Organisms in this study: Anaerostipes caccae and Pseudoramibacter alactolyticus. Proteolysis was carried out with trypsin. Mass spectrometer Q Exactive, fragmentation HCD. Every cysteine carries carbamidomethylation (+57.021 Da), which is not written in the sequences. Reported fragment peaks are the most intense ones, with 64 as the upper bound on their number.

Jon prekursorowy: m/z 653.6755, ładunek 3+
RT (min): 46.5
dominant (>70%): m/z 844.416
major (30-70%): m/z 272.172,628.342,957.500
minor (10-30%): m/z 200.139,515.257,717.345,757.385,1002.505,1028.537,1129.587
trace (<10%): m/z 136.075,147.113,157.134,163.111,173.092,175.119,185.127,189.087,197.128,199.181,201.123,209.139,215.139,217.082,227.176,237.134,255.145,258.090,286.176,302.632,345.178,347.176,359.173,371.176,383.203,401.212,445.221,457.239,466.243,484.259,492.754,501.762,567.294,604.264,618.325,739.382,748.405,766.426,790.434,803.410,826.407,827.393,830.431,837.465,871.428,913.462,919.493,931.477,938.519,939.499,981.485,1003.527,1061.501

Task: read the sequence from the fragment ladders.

The precursor is at m/z 653.6755, its charge is 3+, and its neutral mass is 1958.005 Da.

y fragments, read from the C-terminus, starting with one water and one proton (19.018):
y1 175.119: +156.101 = R
y2 272.172: +97.053 = P
y3 401.212: +129.040 = E
y4 515.257: +114.045 = N
y5 628.342: +113.085 = L/I
y6 757.385: +129.043 = E
y7 844.416: +87.031 = S
y8 957.500: +113.084 = L/I
y9 1028.537: +71.037 = A
y10 1129.587: +101.050 = T
The gap from the last y ion to the whole peptide (MH+) is 829.42, which corresponds to an open gap

Take a proton (1.007) as the start and read the b series from the N-terminus:
b2 200.139: +199.132 = possibly A + K
b3 347.176: +147.037 = M(+15.99)
b5 604.264: +257.088 = possibly C(+57.02) + P, or E + Q
b6 717.345: +113.081 = L/I
b7 830.431: +113.086 = L/I
b8 931.477: +101.046 = T
b9 1002.505: +71.028 = A

Together the steps give <199.132>M(+15.99)<257.088>LLTALSELNEPR, with each open stretch written as its mass. Mass does not tell L from I, so L stands for either.

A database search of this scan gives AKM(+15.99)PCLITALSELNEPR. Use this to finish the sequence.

Gap 199.132 -> AK (199.132)
Gap 257.088 -> PC(+57.02) (257.083)
Calculated mass 1957.997 Da; observed 1958.005 Da.

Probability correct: 0.99
Explained peaks:
  175.12 y1
  272.17 y2
  401.21 y3
  515.26 y4
  628.34 y5
  757.39 y6
  844.42 y7
  957.50 y8
  1028.54 y9
  1129.59 y10
  200.14 b2
  347.18 b3
  604.26 b5
  302.63 b5++
  717.35 b6
  359.17 b6++
  830.43 b7
  931.48 b8
  466.24 b8++
  1002.51 b9
  501.76 b9++
  255.15 y2-NH3
  383.20 y3-H2O
  739.38 y6-H2O
  826.41 y7-H2O
  827.39 y7-NH3
  939.50 y8-H2O
  871.43 y15-H2O++
  766.43 b7-CH4SO
  913.46 b8-H2O
  457.24 b8-H2O++
  938.52 b9-CH4SO
  492.75 b9-H2O++
  157.13 internal AL-CO
  173.09 internal TA
  185.13 internal AL
  189.09 internal SE-CO
  197.13 internal IT-H2O
  199.18 internal LI-CO
  201.12 internal LS
  215.14 internal IT
  217.08 internal SE
  227.18 internal LI
  258.09 internal PC
  286.18 internal ITA
  371.18 internal PCL
  484.26 internal PCLI